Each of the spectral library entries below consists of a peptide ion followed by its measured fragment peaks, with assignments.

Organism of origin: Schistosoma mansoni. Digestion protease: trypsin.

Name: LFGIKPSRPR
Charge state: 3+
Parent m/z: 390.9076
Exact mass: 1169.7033
84.04; 6,
84.08; 21 <immonium K-NH3>,
86.10; 100 <immonium L/I>,
91.06; 3,
110.07; 8,
112.09; 4 <immonium R-NH3>,
120.08; 58 <immonium F>,
129.10; 53,
130.09; 6,
136.08; 7,
141.10; 5,
143.12; 10,
147.11; 10,
149.02; 44,
167.03; 4,
169.10; 4,
173.13; 8,
175.12; 20 <y1+>,
185.16; 22,
187.11; 7,
204.13; 4,
207.11; 4,
213.16; 10,
233.16; 16 <a2+>,
244.16; 4,
272.17; 5 <y2+>,
287.01; 6,
288.20; 3,
357.07; 14,
401.21; 8,
498.27; 21,
569.30; 27,
595.33; 19 <y5-NH3+>,
612.35; 34 <y5+>,
668.37; 7,
723.42; 7 <y6-NH3+>,
740.45; 18 <y6+>,
853.53; 3 <y7+>,
910.55; 35 <y8+>,
1057.62; 23 <y9+>
Conf.: 99%